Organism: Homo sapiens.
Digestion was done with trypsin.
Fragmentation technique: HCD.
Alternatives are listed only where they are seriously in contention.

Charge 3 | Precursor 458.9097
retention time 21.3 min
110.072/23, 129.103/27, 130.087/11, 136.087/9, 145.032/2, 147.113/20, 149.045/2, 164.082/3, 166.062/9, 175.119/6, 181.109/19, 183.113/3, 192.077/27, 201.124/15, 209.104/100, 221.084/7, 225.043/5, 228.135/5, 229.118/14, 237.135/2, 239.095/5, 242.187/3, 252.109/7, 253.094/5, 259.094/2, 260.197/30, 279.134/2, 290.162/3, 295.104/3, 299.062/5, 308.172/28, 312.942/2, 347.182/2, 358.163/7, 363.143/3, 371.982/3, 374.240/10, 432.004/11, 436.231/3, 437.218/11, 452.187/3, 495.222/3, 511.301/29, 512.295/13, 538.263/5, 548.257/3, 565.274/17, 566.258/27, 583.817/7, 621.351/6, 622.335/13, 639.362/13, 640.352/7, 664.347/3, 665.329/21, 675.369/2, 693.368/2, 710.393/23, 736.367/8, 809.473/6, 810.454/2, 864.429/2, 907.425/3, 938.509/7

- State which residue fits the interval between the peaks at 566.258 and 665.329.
  A difference of 99.071 is observed; it matches valine (V), residue mass 99.068.

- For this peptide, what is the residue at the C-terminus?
  Residue: lysine (K).

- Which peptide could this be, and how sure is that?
  * AHVQ(+0.98)EVAQHNLK [99%]

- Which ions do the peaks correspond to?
  147.113 [y1]; 260.197 [y2]; 374.240 [y3]; 511.301 [y4]; 639.362 [y5]; 710.393 [y6]; 809.473 [y7]; 938.509 [y8]; 583.817 [y10 2+]; 209.104 [b2]; 308.172 [b3]; 437.218 [b4]; 566.258 [b5]; 665.329 [b6]; 736.367 [b7]; 864.429 [b8]; 129.103 [y1-H2O]; 130.087 [y1-NH3]; 242.187 [y2-H2O]; 622.335 [y5-NH3]; 693.368 [y6-NH3]; 290.162 [b3-H2O]; 548.257 [b5-H2O]; 181.109 [a2]; 538.263 [a5]; 201.124 [internal VQ(+0.98)-CO]; 228.135 [internal NL]; 229.118 [internal VQ(+0.98)]; 237.135 [internal HV]; 252.109 [internal HN]; 259.094 [internal Q(+0.98)E]; 358.163 [internal VQ(+0.98)E]; 436.231 [internal VAQH]; 495.222 [internal HVQ(+0.98)E]; 110.072 [Imm-H]